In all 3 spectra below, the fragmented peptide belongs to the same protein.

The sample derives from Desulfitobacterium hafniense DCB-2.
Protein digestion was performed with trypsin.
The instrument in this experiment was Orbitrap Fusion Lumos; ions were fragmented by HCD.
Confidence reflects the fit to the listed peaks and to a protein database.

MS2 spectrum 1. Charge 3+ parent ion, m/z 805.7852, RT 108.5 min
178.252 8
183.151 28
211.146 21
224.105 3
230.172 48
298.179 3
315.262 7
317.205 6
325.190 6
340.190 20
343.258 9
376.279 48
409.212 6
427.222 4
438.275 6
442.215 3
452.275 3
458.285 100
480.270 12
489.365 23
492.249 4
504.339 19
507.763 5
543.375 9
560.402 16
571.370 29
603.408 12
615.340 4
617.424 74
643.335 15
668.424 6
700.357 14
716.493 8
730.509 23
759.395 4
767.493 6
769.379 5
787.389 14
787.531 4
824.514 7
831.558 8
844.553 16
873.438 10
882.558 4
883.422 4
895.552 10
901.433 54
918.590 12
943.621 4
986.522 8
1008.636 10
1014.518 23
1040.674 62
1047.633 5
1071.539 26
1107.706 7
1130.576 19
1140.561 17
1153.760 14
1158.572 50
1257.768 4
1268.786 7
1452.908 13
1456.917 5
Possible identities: {"(+229.16)-SYYGSNLGSPLESTIGALK(+229.16)": 0.99}
Annotated peaks:
617.424	y4
901.433	b6
1158.572	b9
230.172	whole tag
376.279	y1
183.151	int. PL-CO
1071.539	b8
730.509	y5
1014.518	b7
489.365	y2
211.146	int. PL
340.190	int. PLE
1130.576	a9
1140.561	b9-H2O
560.402	y3
643.335	b3
787.389	b5
700.357	b4
480.270	b2
918.590	y7
873.438	a6
543.375	y3-NH3
831.558	y6
986.522	a7
317.205	b1
1047.633	y8
769.379	b5-H2O
883.422	b6-H2O
615.340	a3
759.395	a5
427.222	int. SPLE
1257.768	y10
298.179	int. SPL
452.275	a2

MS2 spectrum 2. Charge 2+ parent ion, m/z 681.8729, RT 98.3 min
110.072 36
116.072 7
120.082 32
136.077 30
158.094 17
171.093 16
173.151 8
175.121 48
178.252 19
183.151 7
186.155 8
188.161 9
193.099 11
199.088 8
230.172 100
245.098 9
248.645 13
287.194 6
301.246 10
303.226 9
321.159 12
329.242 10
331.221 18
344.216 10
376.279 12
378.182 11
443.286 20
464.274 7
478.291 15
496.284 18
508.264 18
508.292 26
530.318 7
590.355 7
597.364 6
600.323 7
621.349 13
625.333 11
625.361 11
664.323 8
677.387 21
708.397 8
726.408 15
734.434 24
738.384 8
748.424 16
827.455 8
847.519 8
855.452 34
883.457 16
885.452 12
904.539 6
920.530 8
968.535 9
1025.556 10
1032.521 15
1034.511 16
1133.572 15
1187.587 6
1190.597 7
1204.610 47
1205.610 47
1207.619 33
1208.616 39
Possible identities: {"(+229.16)-TFFTELGYR": 0.99}
Annotated peaks:
230.172	whole tag
175.121	y1
855.452	b5
120.082	imm F
136.077	imm Y
508.292	y4
331.221	b1
158.094	y1-NH3
726.408	b4
1032.521	y8
478.291	b2
885.452	y7
321.159	y2-NH3
625.361	b3
378.182	y3-NH3
1025.556	b7
968.535	b6
303.226	a1
738.384	y6
708.397	b4-H2O
827.455	a5
597.364	a3

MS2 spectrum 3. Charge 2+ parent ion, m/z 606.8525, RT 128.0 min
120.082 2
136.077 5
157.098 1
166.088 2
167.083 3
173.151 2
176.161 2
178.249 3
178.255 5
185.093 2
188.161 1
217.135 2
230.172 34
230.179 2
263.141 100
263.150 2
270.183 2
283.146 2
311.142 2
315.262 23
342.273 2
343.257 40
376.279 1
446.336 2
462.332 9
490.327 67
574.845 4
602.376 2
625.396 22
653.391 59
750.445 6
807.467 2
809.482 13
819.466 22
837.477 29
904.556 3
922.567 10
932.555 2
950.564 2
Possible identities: {"(+229.16)-IFYPSIPF": 0.99}
Annotated peaks:
263.141	y2
490.327	b2
653.391	b3
343.257	b1
230.172	whole tag
837.477	b5
315.262	a1
819.466	b5-H2O
625.396	a3
809.482	a5
922.567	a6
462.332	a2
750.445	b4
136.077	imm Y
167.083	int. PS-H2O
166.088	y1
950.564	b6
932.555	b6-H2O
120.082	imm F
185.093	int. PS
283.146	int. FY-CO
311.142	int. FY
157.098	int. PS-CO

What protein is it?
CoA-substrate-specific enzyme activase (Dhaf_2933, B8FYN3).

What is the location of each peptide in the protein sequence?
SYYGSNLGSPLESTIGALK (345-363), TFFTELGYR (689-697), IFYPSIPF (743-750).

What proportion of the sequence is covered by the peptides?
36 of 1415 residues covered (3%).